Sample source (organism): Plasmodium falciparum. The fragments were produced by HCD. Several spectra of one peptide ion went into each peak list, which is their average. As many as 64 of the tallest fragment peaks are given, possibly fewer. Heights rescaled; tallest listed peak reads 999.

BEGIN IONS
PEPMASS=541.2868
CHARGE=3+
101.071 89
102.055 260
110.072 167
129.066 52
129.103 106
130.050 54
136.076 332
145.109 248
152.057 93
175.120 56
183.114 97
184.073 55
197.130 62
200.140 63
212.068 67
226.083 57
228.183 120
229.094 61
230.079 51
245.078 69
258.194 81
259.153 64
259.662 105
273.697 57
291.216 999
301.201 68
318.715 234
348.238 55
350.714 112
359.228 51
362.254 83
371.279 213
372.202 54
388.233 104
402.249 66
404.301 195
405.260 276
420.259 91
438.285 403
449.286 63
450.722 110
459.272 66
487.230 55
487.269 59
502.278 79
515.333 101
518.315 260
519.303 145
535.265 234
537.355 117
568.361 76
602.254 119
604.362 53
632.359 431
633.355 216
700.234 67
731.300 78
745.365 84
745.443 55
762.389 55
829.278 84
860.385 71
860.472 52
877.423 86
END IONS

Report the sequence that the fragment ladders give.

With m/z 541.2868 and charge 3+, the precursor has a neutral mass of 1620.839 Da.

The y-ion series, read from the C-terminus, with a start of 19.018 (water plus a proton):
y1 291.216: +272.198 = K(+144.10)
y2 405.260: +114.044 = N
y3 519.303: +114.043 = N
y5 762.389: +243.086 = tentatively D + Q, or E + N, or G + W, order unknown
y6 877.423: +115.034 = D
From the final y ion to the full peptide (MH+): 744.42 = a gap, not read here

With a proton (1.007) as the starting point, the b ladder from the N-terminus reads:
b1 258.194: +257.187 = L/I with the terminal +144.10
b2 371.279: +113.085 = L/I
b3 518.315: +147.036 = M(+15.99)
b4 632.359: +114.044 = N
b5 745.443: +113.084 = L/I
b6 860.472: +115.029 = D

Combined: [iTRAQ4plex]-LLM[Oxidation]NLD[243.086 Da]NNK[iTRAQ4plex]. These steps give only the mass of each gap. L stands for leucine or isoleucine, which have the same mass.

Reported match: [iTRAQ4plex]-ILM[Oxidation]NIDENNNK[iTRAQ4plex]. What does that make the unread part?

EN weighs 243.086, for the gap of 243.086.
The peptide's calculated mass is 1620.838 Da.

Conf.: 99%
Fragment ions: imm(E) (102.06), whole tag (145.11), int. NN (229.09), int. DE (245.08), b1 (258.19), y1 (291.22), b2 (371.28), y2-NH3 (388.23), y2 (405.26), y3-NH3 (502.28), b3 (518.32), y3 (519.30), b4-CH4SO (568.36), a4 (604.36), b4 (632.36), b4 13C (633.36), y5-NH3 (745.37), b5 (745.44), y5 (762.39), y6-NH3 (860.39), b6 (860.47), y6 (877.42)